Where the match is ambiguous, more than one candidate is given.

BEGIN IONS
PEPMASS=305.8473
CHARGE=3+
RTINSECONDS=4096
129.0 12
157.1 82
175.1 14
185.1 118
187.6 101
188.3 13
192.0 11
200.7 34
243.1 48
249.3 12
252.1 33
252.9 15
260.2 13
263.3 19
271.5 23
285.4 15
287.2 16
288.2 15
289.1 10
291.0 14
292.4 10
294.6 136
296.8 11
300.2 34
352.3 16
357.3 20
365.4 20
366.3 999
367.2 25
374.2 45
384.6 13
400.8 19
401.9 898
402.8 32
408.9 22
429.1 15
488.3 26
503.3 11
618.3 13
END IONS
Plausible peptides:
* IAIDEAKR, 0.99
Modified residues: none; Mass error: +1.7 ppm; Intensity explained: 80%; Backbone bonds with an ion: 4 of 7; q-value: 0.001; Observed mass: 914.520 Da
Assignments: [(157.1, "a2 or y1-H2O"), (185.1, "b2"), (187.6, "y3(2+)"), (243.1, "y4-H2O(2+)"), (252.1, "y4(2+)"), (271.5, "b5(2+)"), (300.2, "precursor-H2O(3+)"), (366.3, "y6(2+)"), (374.2, "y3"), (401.9, "y7(2+)")]

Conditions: Digestion: trypsin. Fragmentation: CID; instrument: LTQ Orbitrap. Fragment masses are of low resolution, good to about 0.5 m/z.